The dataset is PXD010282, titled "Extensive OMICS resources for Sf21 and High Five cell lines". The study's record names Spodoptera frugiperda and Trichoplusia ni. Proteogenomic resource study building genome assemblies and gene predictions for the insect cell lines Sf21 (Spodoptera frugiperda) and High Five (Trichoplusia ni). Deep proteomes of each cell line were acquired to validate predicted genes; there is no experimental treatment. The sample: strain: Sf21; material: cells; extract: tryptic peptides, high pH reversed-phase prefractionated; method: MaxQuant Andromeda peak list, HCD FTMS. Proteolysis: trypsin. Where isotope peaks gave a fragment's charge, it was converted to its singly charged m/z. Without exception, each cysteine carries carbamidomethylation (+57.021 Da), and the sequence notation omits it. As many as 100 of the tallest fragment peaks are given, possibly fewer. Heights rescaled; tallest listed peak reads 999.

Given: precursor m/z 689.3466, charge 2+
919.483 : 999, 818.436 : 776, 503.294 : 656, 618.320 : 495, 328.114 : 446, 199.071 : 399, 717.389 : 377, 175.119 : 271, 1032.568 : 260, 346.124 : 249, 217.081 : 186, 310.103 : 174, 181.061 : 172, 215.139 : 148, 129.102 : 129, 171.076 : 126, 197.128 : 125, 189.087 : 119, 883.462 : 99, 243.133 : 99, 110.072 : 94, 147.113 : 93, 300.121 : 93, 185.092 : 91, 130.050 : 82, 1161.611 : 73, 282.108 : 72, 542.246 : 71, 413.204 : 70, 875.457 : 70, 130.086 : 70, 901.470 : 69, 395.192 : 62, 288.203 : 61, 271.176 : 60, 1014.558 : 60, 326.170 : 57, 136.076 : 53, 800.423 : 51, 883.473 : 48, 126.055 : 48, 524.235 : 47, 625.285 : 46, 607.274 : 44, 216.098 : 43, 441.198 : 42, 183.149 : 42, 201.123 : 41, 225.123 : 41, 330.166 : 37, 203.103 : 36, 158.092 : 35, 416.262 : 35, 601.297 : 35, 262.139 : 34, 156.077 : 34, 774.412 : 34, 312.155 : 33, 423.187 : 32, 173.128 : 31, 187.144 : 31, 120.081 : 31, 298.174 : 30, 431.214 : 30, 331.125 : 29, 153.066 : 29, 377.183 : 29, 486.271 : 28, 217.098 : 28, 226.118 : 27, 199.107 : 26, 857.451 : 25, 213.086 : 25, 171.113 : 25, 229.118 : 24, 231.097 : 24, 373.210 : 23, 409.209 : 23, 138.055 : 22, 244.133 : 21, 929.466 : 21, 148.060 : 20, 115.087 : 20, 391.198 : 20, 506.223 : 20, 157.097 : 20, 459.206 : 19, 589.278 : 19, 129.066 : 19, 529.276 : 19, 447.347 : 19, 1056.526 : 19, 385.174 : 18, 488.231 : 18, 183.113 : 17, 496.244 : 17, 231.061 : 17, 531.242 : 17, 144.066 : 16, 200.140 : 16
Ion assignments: 175.12 y1, 288.20 y2, 416.26 y3, 503.29 y4, 618.32 y5, 717.39 y6, 818.44 y7, 919.48 y8, 1032.57 y9, 1161.61 y10, 217.08 b2, 346.12 b3, 459.21 b4, 158.09 y1-NH3, 271.18 y2-NH3, 486.27 y4-NH3, 601.30 y5-NH3, 800.42 y7-H2O, 901.47 y8-H2O, 1014.56 y9-H2O, 199.07 b2-H2O, 328.11 b3-H2O, 441.20 b4-H2O, 542.25 b5-H2O, 189.09 a2, 431.21 a4, 173.13 internal TV-CO, 183.11 internal TV-H2O, 185.09 internal TT-H2O, 187.14 internal LT-CO, 197.13 internal LT-H2O, 201.12 internal TV, 203.10 internal TT, 215.14 internal LT, 216.10 internal SQ, 225.12 internal EL-H2O, 243.13 internal EL, 312.16 internal SEL-H2O, 330.17 internal SEL, 331.13 internal DSQ
Proposed peptide: ESELTTVDSQIR [confident]
Chemical formula: C56H96N16O24
Theoretical neutral mass: 1376.6783 Da
Explained intensity: 72%
Bonds covered: 10 of 11
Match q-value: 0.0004
Precursor neutral mass: 1376.679 Da